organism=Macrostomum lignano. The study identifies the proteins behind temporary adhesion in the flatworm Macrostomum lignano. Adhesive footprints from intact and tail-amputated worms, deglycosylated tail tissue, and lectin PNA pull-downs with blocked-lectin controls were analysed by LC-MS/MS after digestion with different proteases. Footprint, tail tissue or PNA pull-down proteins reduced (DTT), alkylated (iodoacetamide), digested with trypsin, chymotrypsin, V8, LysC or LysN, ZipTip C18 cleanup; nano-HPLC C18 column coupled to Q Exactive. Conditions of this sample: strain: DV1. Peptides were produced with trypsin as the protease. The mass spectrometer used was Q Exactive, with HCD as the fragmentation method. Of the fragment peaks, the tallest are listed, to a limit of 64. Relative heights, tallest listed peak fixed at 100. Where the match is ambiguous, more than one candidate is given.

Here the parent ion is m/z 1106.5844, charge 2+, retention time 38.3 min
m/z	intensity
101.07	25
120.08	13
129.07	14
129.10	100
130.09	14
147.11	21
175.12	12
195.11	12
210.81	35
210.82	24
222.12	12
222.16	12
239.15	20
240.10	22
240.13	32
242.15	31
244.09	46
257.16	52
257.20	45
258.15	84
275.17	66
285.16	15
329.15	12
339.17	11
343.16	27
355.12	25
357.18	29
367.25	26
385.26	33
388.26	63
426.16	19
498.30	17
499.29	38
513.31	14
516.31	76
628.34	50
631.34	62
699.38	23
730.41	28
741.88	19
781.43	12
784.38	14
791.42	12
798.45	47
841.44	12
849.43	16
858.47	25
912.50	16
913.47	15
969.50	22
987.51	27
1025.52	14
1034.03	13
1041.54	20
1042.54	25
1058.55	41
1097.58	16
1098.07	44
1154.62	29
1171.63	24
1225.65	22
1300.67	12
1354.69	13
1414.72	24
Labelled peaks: y1 147.11; y2 275.17; y3 388.26; y4 516.31; y5 631.34; y6 730.41; y7 858.47; y8 987.51; y9 1058.55; y10 1171.63; y11 1300.67; y12 1414.72; y18²⁺ 1042.54; b2 257.20; b3 385.26; b4 513.31; b5 628.34; b6 699.38; b7 798.45; b8 912.50; b9 1041.54; b10 1154.62; b11 1225.65; b12 1354.69; b13²⁺ 741.88; b14²⁺ 791.42; b17²⁺ 969.50; y1-H2O 129.10; y1-NH3 130.09; y2-H2O 257.16; y2-NH3 258.15; y4-H2O 498.30; y4-NH3 499.29; y7-NH3 841.44; b3-H2O 367.25; b7-NH3 781.43; prec-H2O²⁺ 1097.58; prec-NH3²⁺ 1098.07; int(QL) 242.15; int(QD) 244.09; int(AVN) 285.16; int(AEQ) 329.15; int(NEL-H2O) 339.17; int(VNE) 343.16; int(NEL) 357.18; imm. Q 101.07
First choice: KKQQDAVNELAEQVDQLQK
Probability correct: 0.99
Chemical formula: C93H158N28O34
Mass error: +2.1 ppm
Backbone bonds with an ion: 18 of 18
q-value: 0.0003
Measured neutral mass: 2211.154 Da
Residues the ladder does not order: none